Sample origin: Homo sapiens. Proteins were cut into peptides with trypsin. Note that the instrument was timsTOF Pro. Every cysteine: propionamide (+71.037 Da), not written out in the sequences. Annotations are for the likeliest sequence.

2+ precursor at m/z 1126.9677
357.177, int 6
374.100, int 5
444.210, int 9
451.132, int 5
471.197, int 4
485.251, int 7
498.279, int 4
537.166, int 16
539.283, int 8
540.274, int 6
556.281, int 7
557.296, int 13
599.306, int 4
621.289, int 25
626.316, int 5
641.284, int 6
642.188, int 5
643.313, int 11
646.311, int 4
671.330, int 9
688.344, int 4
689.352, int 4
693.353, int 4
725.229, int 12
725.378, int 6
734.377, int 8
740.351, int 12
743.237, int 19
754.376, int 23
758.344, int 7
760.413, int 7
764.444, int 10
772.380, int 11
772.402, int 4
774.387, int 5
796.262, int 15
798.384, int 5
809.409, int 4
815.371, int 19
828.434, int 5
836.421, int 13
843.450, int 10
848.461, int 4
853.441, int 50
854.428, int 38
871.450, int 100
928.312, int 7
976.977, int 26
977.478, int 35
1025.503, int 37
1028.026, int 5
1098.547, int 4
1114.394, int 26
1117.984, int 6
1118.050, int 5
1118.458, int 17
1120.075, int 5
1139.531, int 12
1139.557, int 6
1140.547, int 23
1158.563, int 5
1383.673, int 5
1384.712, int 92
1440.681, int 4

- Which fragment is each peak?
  {"485.25": "y_3 +FYR", "556.28": "y_4 +A", "643.31": "y_5 +S", "758.34": "y_6 +D", "815.37": "y_7 +G", "1025.50": "y_9 +PL", "1139.56": "y_10 +N", "642.19": "b_4", "743.24": "b_5 +T", "928.31": "b_7 +AN", "1114.39": "b_8 +W", "725.23": "b_5-H2O", "796.26": "b_6-H2O", "451.13": "a_3", "1118.46": "precursor-NH3^2"}

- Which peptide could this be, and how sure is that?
  1) [+42.0106]-M[+15.9949]DCYTANWNPLGDSAFYR 99%

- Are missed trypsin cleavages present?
  Missed sites: 0.

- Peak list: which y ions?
  y3, y4, y5, y6, y7, y9 and y10.

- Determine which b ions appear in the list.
  b4, b5, b7 and b8.

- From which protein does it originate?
  Vacuolar protein sorting-associated protein 16 homolog (VPS16, Q9H269), residues 1 to 18.